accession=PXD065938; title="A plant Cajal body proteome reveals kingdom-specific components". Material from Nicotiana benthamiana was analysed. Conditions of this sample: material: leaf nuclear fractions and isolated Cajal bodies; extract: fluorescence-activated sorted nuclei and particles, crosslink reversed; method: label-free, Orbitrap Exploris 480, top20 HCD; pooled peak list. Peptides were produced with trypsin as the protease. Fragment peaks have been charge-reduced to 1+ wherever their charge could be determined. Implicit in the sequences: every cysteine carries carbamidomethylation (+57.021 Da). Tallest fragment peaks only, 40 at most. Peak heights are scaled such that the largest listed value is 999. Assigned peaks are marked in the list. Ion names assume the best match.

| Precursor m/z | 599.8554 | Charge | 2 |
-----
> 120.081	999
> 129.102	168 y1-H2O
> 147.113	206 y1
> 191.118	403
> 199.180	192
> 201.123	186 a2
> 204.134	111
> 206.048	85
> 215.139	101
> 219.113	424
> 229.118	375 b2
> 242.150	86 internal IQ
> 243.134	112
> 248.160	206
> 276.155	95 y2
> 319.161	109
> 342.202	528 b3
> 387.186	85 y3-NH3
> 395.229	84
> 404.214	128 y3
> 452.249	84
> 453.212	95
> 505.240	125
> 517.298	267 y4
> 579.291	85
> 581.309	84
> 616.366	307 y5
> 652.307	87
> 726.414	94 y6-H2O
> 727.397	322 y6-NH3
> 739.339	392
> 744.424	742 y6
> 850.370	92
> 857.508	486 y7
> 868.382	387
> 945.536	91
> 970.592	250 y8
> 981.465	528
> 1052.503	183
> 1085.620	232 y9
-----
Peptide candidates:
- LDLIQVLQEK, 99%
Mods: none | Elemental formula: C54H95N13O17 | Theoretical neutral mass: 1197.6969 Da | Precursor mass error: -0.5 ppm | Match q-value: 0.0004 | Measured neutral mass: 1197.696 Da | Stretches of unproven order: none